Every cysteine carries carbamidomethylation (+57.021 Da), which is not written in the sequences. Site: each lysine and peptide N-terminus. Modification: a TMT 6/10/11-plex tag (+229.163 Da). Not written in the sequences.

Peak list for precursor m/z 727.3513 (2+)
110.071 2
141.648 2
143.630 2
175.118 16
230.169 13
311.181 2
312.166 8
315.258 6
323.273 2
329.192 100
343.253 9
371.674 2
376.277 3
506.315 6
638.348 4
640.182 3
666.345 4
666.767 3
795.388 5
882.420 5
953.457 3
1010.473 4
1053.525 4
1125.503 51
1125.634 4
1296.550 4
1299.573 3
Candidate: LYCESAGDPGR
Conf.: firm
Calculated monoisotopic mass: 1452.6870 Da
Precursor mass error: +0.7 ppm
Share of listed intensity explained: 88%
Bond coverage: 9 of 10
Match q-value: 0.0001
Measured neutral mass: 1452.688 Da
Residues whose order the peaks leave open: P9-G10
Peak labels: [(175.12, "y1"), (230.17, "cleaved tag"), (311.18, "y3-H2O"), (312.17, "y3-NH3"), (315.26, "a1"), (329.19, "y3"), (343.25, "b1"), (506.32, "b2"), (638.35, "a3"), (666.35, "b3"), (795.39, "b4"), (882.42, "b5"), (953.46, "b6"), (1010.47, "b7"), (1125.50, "b8")]

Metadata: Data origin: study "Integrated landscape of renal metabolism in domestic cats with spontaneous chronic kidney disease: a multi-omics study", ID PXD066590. This one is from Felis catus. Sample details: material: kidney cortex. Proteolysis: trypsin. Instrument used: Orbitrap Fusion Lumos.